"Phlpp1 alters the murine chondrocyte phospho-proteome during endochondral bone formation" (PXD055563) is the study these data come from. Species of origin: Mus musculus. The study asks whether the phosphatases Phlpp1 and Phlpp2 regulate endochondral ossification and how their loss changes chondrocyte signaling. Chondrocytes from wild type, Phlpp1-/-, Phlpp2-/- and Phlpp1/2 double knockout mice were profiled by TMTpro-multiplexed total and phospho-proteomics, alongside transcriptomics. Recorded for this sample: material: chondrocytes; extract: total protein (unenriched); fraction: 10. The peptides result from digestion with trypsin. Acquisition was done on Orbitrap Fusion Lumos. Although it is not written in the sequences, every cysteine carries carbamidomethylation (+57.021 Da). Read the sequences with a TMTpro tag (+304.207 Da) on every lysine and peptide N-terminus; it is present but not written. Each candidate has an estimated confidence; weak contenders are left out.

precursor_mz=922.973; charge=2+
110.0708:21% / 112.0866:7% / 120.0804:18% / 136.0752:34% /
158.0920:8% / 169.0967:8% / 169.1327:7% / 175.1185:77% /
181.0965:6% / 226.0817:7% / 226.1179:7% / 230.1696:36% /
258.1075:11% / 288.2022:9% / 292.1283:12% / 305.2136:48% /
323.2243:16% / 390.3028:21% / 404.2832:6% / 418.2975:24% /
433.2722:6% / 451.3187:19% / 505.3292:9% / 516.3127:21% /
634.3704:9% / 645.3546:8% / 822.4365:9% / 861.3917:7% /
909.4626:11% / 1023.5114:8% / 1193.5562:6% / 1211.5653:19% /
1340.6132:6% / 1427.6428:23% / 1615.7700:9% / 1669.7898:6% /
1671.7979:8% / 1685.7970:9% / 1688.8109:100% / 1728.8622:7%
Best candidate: ISEMGSYQELLDR (prob. 0.99)
Mods: only the fixed ones | Matched intensity: 54% | Backbone bonds with an ion: 8 of 12 | Source protein: Multidrug resistance-associated protein 1 (Abcc1, O35379) | Organism: Mus musculus | Precursor neutral mass: 1843.931 Da | Order not fixed by the main ion series: M4-G5, Y7-Q8, L10-D12
Assignments: 175.1185 = y1; 516.3127 = y4; 645.3546 = y5; 1023.5114 = y8; 1211.5653 = y10; 1340.6132 = y11; 1427.6428 = y12; 418.2975 = b1; 505.3292 = b2; 634.3704 = b3; 822.4365 = b5; 909.4626 = b6; 158.0920 = y1-NH3; 1193.5562 = y10-H2O; 390.3028 = a1; 258.1075 = QE internal; 292.1283 = YQ internal; 112.0866 = immonium R-NH3; 136.0752 = immonium Y; 305.2136 = cleaved tag